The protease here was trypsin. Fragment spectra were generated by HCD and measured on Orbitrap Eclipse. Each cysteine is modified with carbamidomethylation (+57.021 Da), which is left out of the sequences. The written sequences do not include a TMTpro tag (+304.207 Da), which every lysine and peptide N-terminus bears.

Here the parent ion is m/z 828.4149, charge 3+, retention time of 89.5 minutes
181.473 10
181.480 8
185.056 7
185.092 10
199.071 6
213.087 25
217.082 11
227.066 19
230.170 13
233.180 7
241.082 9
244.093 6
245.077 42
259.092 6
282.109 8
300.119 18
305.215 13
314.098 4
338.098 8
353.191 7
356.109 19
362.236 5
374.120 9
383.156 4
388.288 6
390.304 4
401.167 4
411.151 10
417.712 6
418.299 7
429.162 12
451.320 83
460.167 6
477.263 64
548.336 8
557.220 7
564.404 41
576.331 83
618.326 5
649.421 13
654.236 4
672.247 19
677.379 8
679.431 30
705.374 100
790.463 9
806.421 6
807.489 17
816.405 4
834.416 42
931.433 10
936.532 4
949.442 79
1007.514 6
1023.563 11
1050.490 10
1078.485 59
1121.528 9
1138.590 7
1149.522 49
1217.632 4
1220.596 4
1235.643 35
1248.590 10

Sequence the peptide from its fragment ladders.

The precursor has m/z 828.4149 and charge 3+, which gives a neutral mass of 2482.223 Da.

Here is the y series, read from the C-terminus and starting from water plus a proton (19.018):
y1 451.320: +432.302 = K(+304.21)
y2 564.404: +113.084 = L/I
y3 679.431: +115.027 = D
y4 807.489: +128.058 = Q
y5 936.532: +129.043 = E
y6 1023.563: +87.031 = S
y7 1138.590: +115.027 = D
y8 1235.643: +97.053 = P
Last y ion to MH+: 1247.59 = a gap, not read here

b series, N-terminal end first, starting from the mass of a proton (1.007):
b1 362.236: +361.229 = G with the terminal +304.21
b2 477.263: +115.027 = D
b3 576.331: +99.068 = V
b4 705.374: +129.043 = E
b5 834.416: +129.042 = E
b6 949.442: +115.026 = D
b7 1078.485: +129.043 = E
b8 1149.522: +71.037 = A
b9 1248.590: +99.068 = V

Match: GDVEEDEAVPDSEQDIK, calculated mass 2482.221 Da. The ladders do not distinguish L from I.

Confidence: secure
Fragment matches: [(705.374, "b4"), (576.331, "b3"), (451.320, "y1"), (949.442, "b6"), (477.263, "b2"), (1078.485, "b7"), (1149.522, "b8"), (834.416, "b5"), (245.077, "ED internal"), (564.404, "y2"), (1235.643, "y8"), (679.431, "y3"), (213.087, "PD internal"), (672.247, "PDSEQD internal"), (227.066, "ED-H2O internal"), (356.109, "EED-H2O internal"), (300.119, "PDS internal"), (807.489, "y4"), (305.215, "cleaved tag"), (429.162, "PDSE internal"), (1023.563, "y6"), (217.082, "SE internal"), (1050.490, "a7"), (931.433, "b6-H2O"), (1248.590, "b9"), (185.092, "PD-CO internal"), (1121.528, "a8"), (790.463, "y4-NH3"), (374.120, "EED internal"), (241.082, "EE-H2O internal"), (677.379, "a4"), (548.336, "a3"), (282.109, "PDS-H2O internal"), (557.220, "PDSEQ internal"), (1138.590, "y7"), (806.421, "a5"), (259.092, "EE internal"), (244.093, "QD internal"), (199.071, "SE-H2O internal"), (460.167, "DSEQ internal"), (618.326, "y8²⁺"), (362.236, "b1"), (1220.596, "a9"), (816.405, "b5-H2O"), (936.532, "y5"), (1217.632, "y8-H2O")]